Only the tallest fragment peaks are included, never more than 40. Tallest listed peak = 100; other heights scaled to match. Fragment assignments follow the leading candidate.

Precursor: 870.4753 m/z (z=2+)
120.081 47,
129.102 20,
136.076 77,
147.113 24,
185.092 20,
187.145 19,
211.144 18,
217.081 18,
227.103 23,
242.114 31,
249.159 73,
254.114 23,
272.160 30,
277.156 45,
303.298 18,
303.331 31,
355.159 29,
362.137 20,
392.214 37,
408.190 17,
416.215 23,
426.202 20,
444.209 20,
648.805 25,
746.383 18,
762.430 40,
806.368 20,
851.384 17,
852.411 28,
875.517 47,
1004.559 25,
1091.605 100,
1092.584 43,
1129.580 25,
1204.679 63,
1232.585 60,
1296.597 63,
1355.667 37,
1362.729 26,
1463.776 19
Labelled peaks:
* 147.113 = y1 +K
* 392.214 = y4 +SSA
* 762.430 = y8
* 875.517 = y9 +L
* 1004.559 = y10 +E
* 1091.605 = y11 +S
* 1204.679 = y12 +L
* 1362.729 = y14 +SA
* 1463.776 = y15 +T
* 277.156 = b2 +YL
* 129.102 = y1-18
* 249.159 = a2
* 217.081 = int. SE
* 272.160 = int. SAL
* 136.076 = imm. Y
Best hit: YLTSALSELSGLISSAK - almost certain, 99%
Monoisotopic mass: 1738.9353 Da; Matched intensity: 48%; Backbone bonds with an ion: 9 of 16; Cleavage: one end was not made by the enzyme; Residues whose order the peaks leave open: Y1-L2, S4-A5, S10-I13, S14-A16

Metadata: Digestion of the proteins employed trypsin. Fragmentation was done with HCD.